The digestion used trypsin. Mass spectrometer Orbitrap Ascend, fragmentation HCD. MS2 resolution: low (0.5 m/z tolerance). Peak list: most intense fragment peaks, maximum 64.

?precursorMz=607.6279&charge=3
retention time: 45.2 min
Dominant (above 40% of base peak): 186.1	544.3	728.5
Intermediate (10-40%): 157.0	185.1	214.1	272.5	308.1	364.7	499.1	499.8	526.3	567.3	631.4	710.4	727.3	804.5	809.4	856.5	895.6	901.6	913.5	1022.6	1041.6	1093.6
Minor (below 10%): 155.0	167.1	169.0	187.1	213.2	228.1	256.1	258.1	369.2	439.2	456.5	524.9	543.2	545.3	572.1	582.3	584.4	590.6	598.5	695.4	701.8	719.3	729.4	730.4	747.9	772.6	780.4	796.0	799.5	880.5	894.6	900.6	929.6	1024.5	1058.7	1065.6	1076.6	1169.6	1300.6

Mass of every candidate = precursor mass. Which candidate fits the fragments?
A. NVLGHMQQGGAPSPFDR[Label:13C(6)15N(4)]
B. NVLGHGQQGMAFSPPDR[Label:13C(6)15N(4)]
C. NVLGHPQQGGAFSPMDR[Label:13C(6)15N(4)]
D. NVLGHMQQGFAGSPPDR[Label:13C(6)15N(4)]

A (NVLGHMQQGGAPSPFDR[Label:13C(6)15N(4)]). Ion matches (b and y): 19 for A, 11 for B, 8 for C and 11 for D.

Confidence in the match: high, 99%
Assigned peaks:
y1-H2O: 167.1
y1: 185.1
a2: 186.1
b2: 214.1
y6²⁺: 364.7
y14³⁺: 499.1
y4-H2O: 526.3
y4: 544.3
y4 iso1: 545.3
y5: 631.4
y6-H2O or y13-H2O²⁺: 710.4
y13²⁺: 719.3
y6: 728.5
y6 iso1: 729.4
y14²⁺: 747.9
b7: 780.4
y7: 799.5
y15²⁺: 804.5
y8: 856.5
y9: 913.5
b10: 1022.6
y10-NH3: 1024.5
y10: 1041.6
b11-NH3: 1076.6
b11: 1093.6
y11: 1169.6
y12: 1300.6